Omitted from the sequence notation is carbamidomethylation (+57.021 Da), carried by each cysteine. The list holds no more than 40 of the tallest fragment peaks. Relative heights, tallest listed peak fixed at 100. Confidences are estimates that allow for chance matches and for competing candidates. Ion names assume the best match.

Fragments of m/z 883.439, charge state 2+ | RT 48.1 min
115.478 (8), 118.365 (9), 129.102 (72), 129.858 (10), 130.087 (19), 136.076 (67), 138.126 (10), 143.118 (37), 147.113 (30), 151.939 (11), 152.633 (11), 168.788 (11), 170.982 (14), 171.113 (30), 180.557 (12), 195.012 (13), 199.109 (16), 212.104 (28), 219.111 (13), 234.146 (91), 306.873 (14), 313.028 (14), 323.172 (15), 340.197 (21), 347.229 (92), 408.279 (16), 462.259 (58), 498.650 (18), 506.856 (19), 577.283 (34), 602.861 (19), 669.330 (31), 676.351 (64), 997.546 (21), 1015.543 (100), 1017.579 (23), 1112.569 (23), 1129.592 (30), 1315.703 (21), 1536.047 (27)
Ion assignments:
m/z 147.11: y1+ +K
m/z 234.15: y2+ +S
m/z 347.23: y3+ +L
m/z 462.26: y4+ +D
m/z 577.28: y5+ +D
m/z 676.35: y6+ +V
m/z 1015.54: y9+ +PNK
m/z 1129.59: y10+ +N
m/z 1315.70: y12+ +SV
m/z 130.09: y1-NH3+
m/z 997.55: y9-H2O+
m/z 1112.57: y10-NH3+
m/z 129.10: a1+
m/z 212.10: int NP
m/z 340.20: int PNK
m/z 136.08: imm. Y
Peptide matches:
1. [Carbamyl]-LMYSVNPNKVDDLSK: strong, 90%
Mods: carbamylation on the N-terminus | Theoretical neutral mass: 1764.8716 Da | Precursor neutral mass: 1764.863 Da

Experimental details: Sample origin: Homo sapiens. Note that fragmentation was by HCD.